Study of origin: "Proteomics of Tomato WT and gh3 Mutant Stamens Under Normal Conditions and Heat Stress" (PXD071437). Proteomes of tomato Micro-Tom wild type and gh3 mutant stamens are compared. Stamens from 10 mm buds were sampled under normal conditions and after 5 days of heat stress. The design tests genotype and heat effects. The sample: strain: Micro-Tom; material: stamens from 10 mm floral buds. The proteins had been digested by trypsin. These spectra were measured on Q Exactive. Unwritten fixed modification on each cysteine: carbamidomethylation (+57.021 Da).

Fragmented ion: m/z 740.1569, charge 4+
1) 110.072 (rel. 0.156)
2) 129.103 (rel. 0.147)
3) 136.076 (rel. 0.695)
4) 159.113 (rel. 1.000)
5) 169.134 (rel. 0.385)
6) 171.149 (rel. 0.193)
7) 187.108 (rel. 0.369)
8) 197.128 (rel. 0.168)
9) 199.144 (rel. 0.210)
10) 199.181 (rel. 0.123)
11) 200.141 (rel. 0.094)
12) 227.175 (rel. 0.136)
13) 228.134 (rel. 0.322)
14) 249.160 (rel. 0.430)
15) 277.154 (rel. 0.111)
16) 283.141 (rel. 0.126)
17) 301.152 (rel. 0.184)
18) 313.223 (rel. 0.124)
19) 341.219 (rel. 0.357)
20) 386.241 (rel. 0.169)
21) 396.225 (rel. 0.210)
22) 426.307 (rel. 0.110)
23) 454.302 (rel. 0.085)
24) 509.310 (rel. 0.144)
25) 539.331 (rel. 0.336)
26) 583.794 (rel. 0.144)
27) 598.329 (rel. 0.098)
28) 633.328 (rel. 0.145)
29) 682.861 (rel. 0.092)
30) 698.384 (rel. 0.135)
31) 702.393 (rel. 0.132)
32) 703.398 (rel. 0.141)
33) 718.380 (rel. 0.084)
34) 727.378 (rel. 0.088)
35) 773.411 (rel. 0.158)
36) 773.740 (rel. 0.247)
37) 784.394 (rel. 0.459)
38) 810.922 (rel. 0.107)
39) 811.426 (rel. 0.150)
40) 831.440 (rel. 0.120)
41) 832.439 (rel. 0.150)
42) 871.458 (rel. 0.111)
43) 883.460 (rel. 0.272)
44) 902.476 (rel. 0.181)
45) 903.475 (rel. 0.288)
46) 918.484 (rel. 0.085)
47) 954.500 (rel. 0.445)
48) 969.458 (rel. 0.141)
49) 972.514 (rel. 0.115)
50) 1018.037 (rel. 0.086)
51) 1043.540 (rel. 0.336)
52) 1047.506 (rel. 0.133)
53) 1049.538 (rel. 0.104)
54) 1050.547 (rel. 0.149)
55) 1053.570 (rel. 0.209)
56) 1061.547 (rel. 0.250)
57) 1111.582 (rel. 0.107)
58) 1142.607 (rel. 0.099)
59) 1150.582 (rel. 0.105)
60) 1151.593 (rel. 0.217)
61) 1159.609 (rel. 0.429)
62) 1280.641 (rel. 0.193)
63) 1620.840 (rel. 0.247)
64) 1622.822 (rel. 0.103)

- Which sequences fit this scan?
  SVGGILLPVSAQSKPQGGEVVAVGEGHSIGK (prob. 0.99)

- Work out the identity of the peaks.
  110.072 → Imm-H
129.103 → y1-H2O
159.113 → y3++
169.134 → int. PV-CO
171.149 → int. VV-CO
187.108 → b2
197.128 → int. PV
199.144 → int. VV
199.181 → int. IL-CO
227.175 → int. IL
228.134 → int. GGI
283.141 → b4-H2O
301.152 → b4
341.219 → int. GGIL
386.241 → y4-H2O
396.225 → b5-H2O
509.310 → b6-H2O
598.329 → y6
727.378 → y7
773.411 → y24+++
773.740 → y24+++ isotope
784.394 → y8
810.922 → y17++
811.426 → y17++ isotope
883.460 → y9
918.484 → y19++
954.500 → y10
1018.037 → y21++
1053.570 → y11
1061.547 → y22++
1159.609 → y24++
1620.840 → y17

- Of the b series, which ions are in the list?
  b2 and b4.

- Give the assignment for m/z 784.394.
  The ion y8 accounts for m/z 784.394: the last 8 residues (GEGHSIGK), charge 1+.

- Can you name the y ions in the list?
  y3, y6, y7, y8, y9, y10, y11, y17, y19, y21, y22 and y24.

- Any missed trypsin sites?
  Zero missed sites.